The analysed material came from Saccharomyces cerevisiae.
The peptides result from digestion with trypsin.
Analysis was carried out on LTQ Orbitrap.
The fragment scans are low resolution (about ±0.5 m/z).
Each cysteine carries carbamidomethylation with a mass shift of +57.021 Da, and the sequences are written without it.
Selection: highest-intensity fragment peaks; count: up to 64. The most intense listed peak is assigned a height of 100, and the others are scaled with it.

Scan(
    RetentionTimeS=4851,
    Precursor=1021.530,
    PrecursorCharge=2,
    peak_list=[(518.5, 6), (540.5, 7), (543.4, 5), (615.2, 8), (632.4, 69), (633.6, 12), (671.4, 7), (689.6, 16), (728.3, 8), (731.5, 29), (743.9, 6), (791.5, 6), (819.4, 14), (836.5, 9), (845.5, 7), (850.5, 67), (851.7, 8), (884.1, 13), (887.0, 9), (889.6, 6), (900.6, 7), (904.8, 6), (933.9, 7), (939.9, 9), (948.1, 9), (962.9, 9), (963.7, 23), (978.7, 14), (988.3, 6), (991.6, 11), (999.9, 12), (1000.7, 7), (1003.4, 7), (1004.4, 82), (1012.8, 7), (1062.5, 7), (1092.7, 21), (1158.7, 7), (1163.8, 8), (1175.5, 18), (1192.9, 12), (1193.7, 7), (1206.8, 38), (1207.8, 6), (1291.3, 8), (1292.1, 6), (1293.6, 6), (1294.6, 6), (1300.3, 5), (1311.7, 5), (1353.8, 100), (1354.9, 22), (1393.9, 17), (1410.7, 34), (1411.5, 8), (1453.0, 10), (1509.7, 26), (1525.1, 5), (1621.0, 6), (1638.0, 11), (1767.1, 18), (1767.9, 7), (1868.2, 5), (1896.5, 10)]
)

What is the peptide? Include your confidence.
FQEQGVFNEILVNEIEK[Label:13C(6)] (0.99)

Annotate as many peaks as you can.
b6-H2O 671.4 | b6 689.6 | b7-NH3 819.4 | b7 836.5 | y7 850.5 | y7 M+1 851.7 | y15 2+ 884.1 | y16 2+ 948.1 | y8 963.7 | prec-H2O 2+ 1012.8 | b9-NH3 1062.5 | y9 1092.7 | b10-NH3 1175.5 | b10 1192.9 | b10 M+1 1193.7 | y10 1206.8 | y10 M+1 1207.8 | y11 1353.8 | y11 M+1 1354.9 | y12 1453.0 | y13 1509.7 | y14-NH3 1621.0 | y14 1638.0 | y15 1767.1